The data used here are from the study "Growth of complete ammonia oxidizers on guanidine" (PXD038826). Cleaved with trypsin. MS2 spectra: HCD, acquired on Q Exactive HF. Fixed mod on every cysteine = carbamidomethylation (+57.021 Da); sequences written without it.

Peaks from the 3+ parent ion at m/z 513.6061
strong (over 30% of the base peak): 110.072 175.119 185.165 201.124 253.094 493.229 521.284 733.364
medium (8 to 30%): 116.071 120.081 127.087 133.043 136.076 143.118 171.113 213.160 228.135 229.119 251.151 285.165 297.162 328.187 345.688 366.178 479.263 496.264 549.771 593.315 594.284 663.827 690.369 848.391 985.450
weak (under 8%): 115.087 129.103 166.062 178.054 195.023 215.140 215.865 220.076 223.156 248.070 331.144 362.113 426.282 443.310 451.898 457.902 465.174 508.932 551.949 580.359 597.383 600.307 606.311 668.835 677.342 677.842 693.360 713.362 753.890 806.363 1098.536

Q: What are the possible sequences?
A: LVDILHDPDQRFA (confidence 99%)

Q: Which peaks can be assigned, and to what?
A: [(733.364, "y6"), (185.165, "a2"), (521.284, "y4"), (110.072, "imm(H)"), (201.124, "internal DI-CO"), (493.229, "y8 2+"), (253.094, "internal HD"), (848.391, "y7"), (229.119, "internal DI"), (120.081, "imm(F)"), (985.450, "y8"), (663.827, "y11 2+"), (213.160, "b2"), (251.151, "internal LH"), (366.178, "internal LHD"), (328.187, "b3"), (549.771, "y9 2+"), (479.263, "internal DILH"), (1098.536, "y9"), (713.362, "y12 2+"), (223.156, "internal LH-CO"), (465.174, "internal HDPD"), (606.311, "y10 2+")]

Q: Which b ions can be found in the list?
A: b2 and b3.

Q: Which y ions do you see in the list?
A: y4, y6, y7, y8, y9, y10, y11 and y12.

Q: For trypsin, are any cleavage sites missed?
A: The chain stayed uncut after R11, which makes 1.